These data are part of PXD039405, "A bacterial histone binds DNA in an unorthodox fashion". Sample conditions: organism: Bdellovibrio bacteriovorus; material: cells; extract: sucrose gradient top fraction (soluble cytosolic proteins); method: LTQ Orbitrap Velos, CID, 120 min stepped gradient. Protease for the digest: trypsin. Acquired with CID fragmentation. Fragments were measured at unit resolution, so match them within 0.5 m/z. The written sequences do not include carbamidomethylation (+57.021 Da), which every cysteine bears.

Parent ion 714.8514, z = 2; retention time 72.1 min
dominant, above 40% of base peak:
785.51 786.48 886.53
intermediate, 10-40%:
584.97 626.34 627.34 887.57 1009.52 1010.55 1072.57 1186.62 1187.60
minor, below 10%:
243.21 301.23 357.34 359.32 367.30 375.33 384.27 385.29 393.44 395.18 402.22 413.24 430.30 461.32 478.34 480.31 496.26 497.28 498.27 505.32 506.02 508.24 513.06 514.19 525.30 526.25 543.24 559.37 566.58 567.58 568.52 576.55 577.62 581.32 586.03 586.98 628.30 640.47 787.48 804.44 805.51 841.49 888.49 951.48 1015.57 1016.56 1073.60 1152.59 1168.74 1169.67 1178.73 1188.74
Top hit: IENGETPEEALAR [99%]
Modifications: none
Chemical formula: C59H97N17O24
Calculated monoisotopic mass: 1427.6892 Da
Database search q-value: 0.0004
Protein match: 8-oxo-dGTP diphosphatase (B9G79_14880, A0A1Z3NBD6)
Residues: 57-69
Taxon: Bdellovibrio bacteriovorus
Order not shown by the fragments: I1-E2, P7-E8, L11-R13
Labelled peaks: y3 359.32, y4 430.30, y5 559.37, y7 785.51, y8 886.53, y9 1015.57, y10 1072.57, y11 1186.62, b2 243.21, b3 357.34, b5 543.24, y4-NH3 413.24, y11-H2O^2+ 584.97, b5-H2O 525.30, b5-NH3 526.25, b6-H2O 626.34, b6-NH3 627.34, b6-NH3 13C 628.30, y7 13C 786.48, y8 13C 887.57, y9 13C 1016.56, y10 13C 1073.60, y11 13C 1187.60